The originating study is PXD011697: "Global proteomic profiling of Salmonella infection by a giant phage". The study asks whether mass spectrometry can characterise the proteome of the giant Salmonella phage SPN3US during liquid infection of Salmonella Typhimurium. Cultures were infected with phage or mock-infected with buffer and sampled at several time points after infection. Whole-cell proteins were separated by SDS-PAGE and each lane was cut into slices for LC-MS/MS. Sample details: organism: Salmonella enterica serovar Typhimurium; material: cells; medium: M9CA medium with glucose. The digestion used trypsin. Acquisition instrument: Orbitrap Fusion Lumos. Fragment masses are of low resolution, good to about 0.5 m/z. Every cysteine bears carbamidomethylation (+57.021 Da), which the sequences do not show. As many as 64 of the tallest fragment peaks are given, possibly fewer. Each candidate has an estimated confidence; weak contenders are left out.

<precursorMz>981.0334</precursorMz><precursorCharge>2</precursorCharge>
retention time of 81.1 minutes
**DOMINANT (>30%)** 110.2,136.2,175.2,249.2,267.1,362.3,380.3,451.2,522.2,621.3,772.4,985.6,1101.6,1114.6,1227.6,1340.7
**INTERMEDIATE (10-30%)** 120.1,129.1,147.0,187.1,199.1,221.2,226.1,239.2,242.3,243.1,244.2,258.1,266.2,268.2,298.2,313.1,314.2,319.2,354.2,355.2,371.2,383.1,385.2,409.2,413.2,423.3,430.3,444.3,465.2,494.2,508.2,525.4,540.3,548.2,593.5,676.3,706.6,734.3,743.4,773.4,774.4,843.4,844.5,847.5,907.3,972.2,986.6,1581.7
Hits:
* HEIAAVILEPIVQGAGGMR, 80%
* HEIAAVIIEPIVQGAGGMR, 20%
Observed mass: 1960.052 Da
Identified fragments under the best match: y1 175.2; y6 548.2; y7 676.3; y10 985.6; y11 1114.6; y12 1227.6; y13 1340.7; b2 267.1; b3 380.3; b4 451.2; b5 522.2; b6 621.3; b7 734.3; b8 847.5; b2-H2O 249.2; b3-H2O 362.3; a2 239.2; a4 423.3; a5 494.2; parent-H2O 2+ 972.2; y10 13C 986.6